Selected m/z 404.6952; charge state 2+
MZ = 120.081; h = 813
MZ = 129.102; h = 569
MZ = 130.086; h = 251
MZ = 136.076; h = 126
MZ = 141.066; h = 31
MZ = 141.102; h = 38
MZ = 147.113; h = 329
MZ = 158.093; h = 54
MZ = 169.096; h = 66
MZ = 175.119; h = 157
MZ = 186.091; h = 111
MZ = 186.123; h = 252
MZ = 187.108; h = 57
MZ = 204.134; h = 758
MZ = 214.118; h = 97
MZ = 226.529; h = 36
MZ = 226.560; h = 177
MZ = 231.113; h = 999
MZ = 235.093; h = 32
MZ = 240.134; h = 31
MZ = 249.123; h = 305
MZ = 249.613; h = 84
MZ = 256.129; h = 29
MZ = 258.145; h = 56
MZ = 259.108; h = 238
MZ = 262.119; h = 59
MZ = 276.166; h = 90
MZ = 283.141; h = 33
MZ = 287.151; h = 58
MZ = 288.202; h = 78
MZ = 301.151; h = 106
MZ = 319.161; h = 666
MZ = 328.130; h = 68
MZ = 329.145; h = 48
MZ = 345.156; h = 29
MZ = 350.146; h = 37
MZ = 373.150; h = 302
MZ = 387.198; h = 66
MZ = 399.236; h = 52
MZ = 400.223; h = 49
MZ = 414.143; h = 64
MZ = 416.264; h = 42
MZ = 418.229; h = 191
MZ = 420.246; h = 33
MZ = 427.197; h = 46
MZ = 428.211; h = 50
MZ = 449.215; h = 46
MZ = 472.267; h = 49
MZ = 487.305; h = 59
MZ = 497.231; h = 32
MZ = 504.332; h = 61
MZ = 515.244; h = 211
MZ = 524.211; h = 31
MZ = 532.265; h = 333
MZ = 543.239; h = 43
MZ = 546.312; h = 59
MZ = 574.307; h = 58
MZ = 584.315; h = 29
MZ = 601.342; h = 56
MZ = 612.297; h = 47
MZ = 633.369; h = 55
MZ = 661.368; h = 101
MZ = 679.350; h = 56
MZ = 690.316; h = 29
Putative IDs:
* EFNVDGK, 99%
Mods: none
Monoisotopic mass: 807.3763 Da
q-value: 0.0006
Observed mass: 807.376 Da
Annotated peaks: 120.081 is immonium F, 129.102 is y_1-H2O, 130.086 is y_1-NH3, 147.113 is y_1, 186.123 is y_2-H2O, 187.108 is y_2-NH3, 204.134 is y_2, 214.118 is internal NV, 249.123 is a_2, 259.108 is b_2-H2O, 262.119 is internal FN, 301.151 is y_3-H2O, 319.161 is y_3, 329.145 is internal NVD, 373.150 is b_3-H2O, 400.223 is y_4-H2O, 418.229 is y_4, 515.244 is y_5-NH3

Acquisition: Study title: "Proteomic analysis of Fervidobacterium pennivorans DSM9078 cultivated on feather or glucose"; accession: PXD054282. Sample source (organism): Fervidobacterium pennivorans DSM 9078. Proteins were subjected to digestion with trypsin. The mass spectrometer was Orbitrap Exploris 480.